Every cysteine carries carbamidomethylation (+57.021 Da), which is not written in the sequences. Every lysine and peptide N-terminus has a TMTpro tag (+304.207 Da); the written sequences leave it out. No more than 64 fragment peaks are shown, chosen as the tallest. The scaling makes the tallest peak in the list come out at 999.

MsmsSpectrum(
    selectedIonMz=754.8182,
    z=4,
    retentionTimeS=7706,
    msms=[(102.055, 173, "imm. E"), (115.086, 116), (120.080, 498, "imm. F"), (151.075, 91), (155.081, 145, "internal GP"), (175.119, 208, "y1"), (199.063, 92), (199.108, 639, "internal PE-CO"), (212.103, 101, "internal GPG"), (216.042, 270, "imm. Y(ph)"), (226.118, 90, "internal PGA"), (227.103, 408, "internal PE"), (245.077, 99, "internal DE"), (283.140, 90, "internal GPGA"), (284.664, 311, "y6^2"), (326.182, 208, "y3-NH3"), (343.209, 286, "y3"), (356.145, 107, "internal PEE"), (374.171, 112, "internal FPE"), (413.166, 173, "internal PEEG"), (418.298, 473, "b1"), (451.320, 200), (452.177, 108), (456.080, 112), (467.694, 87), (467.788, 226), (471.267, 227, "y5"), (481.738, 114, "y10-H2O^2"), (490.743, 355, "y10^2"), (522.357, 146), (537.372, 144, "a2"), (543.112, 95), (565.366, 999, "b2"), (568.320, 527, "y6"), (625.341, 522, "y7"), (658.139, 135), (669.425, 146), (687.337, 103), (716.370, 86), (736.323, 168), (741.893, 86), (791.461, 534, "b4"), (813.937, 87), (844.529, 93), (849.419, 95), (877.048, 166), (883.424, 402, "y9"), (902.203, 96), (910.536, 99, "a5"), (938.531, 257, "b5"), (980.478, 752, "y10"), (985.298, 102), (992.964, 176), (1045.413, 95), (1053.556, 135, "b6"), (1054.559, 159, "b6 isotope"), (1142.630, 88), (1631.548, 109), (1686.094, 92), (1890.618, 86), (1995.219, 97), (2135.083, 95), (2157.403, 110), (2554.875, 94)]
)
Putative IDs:
1) LFPEFDDS[+79.9663]DY[+79.9663]DEVPEEGPGAPAR (0.99)
Mods: phosphorylation on S8 and phosphorylation on Y10
Molecular formula: C121[13C]7H185N27[15N]2O51P2
Calculated monoisotopic mass: 3015.2425 Da
Matched intensity: 72%
Backbone bonds with an ion: 12 of 22
Source protein: Arf-GAP with Rho-GAP domain, ANK repeat and PH domain-containing protein 1 (ARAP1, Q96P48)
Species: Homo sapiens
Neutral mass: 3015.244 Da
Residues the ladder does not order: P3-E4, D7-V13, G19-A20, P21-A22

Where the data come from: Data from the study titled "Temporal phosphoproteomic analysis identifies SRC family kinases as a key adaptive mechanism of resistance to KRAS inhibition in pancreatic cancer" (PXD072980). The sample was prepared from Homo sapiens. Sample conditions: strain: SU.86.86; material: pancreatic cancer cells. Protease: trypsin. Fragmentation: HCD; instrument: Orbitrap Exploris 480.